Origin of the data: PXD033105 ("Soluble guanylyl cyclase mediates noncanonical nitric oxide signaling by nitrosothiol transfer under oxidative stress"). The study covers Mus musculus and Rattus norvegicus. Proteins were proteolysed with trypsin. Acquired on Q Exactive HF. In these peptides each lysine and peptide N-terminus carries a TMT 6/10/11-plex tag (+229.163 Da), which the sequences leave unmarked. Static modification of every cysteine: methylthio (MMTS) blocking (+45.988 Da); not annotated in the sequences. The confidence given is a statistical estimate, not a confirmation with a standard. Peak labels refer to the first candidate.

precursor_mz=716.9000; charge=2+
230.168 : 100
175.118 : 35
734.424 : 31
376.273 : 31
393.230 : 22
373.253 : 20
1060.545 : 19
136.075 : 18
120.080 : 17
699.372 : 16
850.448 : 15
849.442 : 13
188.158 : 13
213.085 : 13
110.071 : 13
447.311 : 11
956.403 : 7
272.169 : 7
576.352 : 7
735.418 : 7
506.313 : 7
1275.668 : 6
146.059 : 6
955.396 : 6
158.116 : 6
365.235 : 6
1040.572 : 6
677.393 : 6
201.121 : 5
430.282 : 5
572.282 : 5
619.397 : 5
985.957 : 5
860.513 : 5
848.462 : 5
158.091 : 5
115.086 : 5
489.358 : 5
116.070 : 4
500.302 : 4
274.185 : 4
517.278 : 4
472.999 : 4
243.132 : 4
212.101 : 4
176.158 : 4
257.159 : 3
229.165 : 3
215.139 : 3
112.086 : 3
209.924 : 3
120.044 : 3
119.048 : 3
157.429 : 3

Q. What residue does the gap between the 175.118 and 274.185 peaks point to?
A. That is a gap of 99.067, so it matches valine (V) (residue mass 99.068).

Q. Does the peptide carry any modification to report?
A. None.

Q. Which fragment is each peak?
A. imm. R-NH3 112.09, imm. Y 136.08, y1-NH3 158.09, y1 175.12, cleaved tag 230.17, y2-NH3 257.16, y2 274.19, a1 365.24, y3 373.25, b1 393.23, b2 506.31, b3 619.40, y6 699.37, b4 734.42, b5 848.46, y9 1040.57, b7 1060.55

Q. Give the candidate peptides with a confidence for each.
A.
* YLLDNPDVVR (confidence 99%)

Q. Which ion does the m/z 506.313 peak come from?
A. m/z 506.313 is assigned as b2, that is, the first 2 residues (YL), charge 1+.

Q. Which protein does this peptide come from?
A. Electron transfer flavoprotein beta subunit lysine methyltransferase (Etfbkmt, Q6P7Q0, Rattus norvegicus), residues 99 to 108.

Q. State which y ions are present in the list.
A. y1, y2, y3, y6 and y9.

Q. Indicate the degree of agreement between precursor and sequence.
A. Referenced to the computed m/z of 716.9035, the error is -4.9 ppm.